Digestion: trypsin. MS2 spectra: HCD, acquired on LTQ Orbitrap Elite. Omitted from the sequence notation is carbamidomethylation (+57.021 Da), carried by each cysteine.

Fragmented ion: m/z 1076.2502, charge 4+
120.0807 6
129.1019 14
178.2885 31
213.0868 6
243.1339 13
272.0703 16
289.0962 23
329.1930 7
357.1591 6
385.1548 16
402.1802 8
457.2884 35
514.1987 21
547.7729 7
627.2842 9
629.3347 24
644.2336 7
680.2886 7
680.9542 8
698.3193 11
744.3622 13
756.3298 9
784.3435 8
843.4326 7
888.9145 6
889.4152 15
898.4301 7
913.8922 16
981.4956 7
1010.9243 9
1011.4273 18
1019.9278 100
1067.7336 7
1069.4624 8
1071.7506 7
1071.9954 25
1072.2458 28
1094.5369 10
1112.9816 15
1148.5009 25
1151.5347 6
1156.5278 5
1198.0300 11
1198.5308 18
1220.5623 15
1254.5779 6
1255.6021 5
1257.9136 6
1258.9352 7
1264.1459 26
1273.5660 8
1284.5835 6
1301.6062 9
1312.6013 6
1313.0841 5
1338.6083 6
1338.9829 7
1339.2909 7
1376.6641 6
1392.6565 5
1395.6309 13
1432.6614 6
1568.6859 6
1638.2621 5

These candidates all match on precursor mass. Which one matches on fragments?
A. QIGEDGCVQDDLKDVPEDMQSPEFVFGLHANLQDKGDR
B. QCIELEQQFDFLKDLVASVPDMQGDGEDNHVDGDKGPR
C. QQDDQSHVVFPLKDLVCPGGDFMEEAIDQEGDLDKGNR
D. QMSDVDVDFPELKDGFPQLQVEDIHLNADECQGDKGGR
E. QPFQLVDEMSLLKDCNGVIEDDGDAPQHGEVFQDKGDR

Candidate B, QCIELEQQFDFLKDLVASVPDMQGDGEDNHVDGDKGPR. Ion types: b and y; matched: 0 for A, 23 for B, 1 for C, 1 for D and 2 for E.

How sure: 0.99
Assignments:
imm. F	120.0807
int(PD)	213.0868
int(IE)	243.1339
b2-NH3+	272.0703
b2+	289.0962
y3+	329.1930
b3-NH3+	385.1548
b3+	402.1802
y4+	457.2884
b4-NH3+	514.1987
y10++	547.7729
b5-NH3+	627.2842
y6+	629.3347
int(PDMQGD)	644.2336
y19+++	680.2886
y13++	698.3193
y7+	744.3622
b6-NH3+	756.3298
y15++	784.3435
y8+	843.4326
b14-H2O++	888.9145
b14-NH3++	889.4152
y17++	913.8922
y19-H2O++	1010.9243
y19-NH3++	1011.4273
y19++	1019.9278
y20++	1069.4624
p-H2O++++	1071.7506
p-NH3++++	1071.9954
p-NH3++++ isotope	1072.2458
y10+	1094.5369
y21++	1112.9816
y22++	1148.5009
y23++	1198.0300
y23++ isotope	1198.5308
y24++	1254.5779
y34+++	1257.9136
b10-H2O+	1273.5660
y12+	1338.6083
y13+	1395.6309
y27++	1432.6614